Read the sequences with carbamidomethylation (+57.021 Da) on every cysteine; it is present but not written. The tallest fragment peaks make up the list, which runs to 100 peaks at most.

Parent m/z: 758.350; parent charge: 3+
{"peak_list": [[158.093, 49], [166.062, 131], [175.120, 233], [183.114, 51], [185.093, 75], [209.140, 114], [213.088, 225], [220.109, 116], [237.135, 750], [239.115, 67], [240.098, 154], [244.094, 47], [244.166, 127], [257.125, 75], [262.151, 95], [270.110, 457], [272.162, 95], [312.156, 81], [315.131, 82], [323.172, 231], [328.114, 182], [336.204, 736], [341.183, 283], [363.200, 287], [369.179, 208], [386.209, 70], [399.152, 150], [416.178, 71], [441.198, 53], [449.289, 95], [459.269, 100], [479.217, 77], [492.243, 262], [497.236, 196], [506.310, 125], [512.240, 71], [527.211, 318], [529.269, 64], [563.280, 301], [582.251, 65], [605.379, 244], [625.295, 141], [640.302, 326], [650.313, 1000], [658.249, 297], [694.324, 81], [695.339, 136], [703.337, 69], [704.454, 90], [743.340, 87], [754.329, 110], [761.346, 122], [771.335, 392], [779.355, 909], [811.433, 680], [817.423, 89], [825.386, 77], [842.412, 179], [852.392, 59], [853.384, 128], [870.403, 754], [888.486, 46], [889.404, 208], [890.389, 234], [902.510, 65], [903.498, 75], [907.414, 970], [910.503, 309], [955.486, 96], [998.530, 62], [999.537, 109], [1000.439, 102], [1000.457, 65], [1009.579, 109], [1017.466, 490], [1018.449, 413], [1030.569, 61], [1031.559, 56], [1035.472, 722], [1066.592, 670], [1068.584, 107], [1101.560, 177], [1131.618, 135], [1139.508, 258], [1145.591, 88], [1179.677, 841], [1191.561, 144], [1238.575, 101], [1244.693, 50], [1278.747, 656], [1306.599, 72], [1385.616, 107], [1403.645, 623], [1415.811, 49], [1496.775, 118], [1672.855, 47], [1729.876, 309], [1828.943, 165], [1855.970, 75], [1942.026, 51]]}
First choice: LPDDAQMVPDGVQQESAETSR (prob. 0.99)
Modified residues: none
Monoisotopic mass: 2272.0278 Da
Matched intensity: 54%
Bonds covered: 16 of 20
Source protein: DUF3710 domain-containing protein (SRIMR7_09885, A0ABY3YWY0)
Organism: Streptomyces rimosus
Assignments: 158.093 = y1-NH3 | 175.120 = y1 | 185.093 = int(PD-CO) | 213.088 = int(PD) | 257.125 = int(QQ) | 262.151 = y2 | 270.110 = int(PDG) | 312.156 = int(VPD) | 315.131 = int(DAQ) | 328.114 = int(PDD) | 363.200 = y3 | 369.179 = int(VPDG) | 399.152 = int(PDDA) | 416.178 = int(QESA) | 441.198 = b4 | 492.243 = y4 | 497.236 = int(PDGVQ) | 512.240 = b5 | 527.211 = int(PDDAQ) | 563.280 = y5 | 625.295 = int(PDGVQQ) | 650.313 = y6 | 658.249 = int(PDDAQM) | 743.340 = y14-NH3++ | 761.346 = y7-H2O | 771.335 = b7 | 779.355 = y7 | 842.412 = a8 | 852.392 = b8-H2O | 853.384 = b8-NH3 | 870.403 = b8 | 889.404 = y8-H2O | 890.389 = y8-NH3 | 907.414 = y8 | 1017.466 = y9-H2O | 1018.449 = y9-NH3 | 1035.472 = y9 | 1139.508 = b11 | 1191.561 = y11 | 1238.575 = b12 | 1306.599 = y12 | 1403.645 = y13

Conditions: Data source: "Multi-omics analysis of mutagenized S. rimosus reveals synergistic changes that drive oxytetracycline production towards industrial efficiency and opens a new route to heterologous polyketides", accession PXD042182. In terms of species, the sample is from Streptomyces rimosus subsp. rimosus. The sample: material: cells. Digest: trypsin. Data acquired on Q Exactive HF. Peaks come from MaxQuant's processed lists, in which most multiply charged fragments are given as 1+.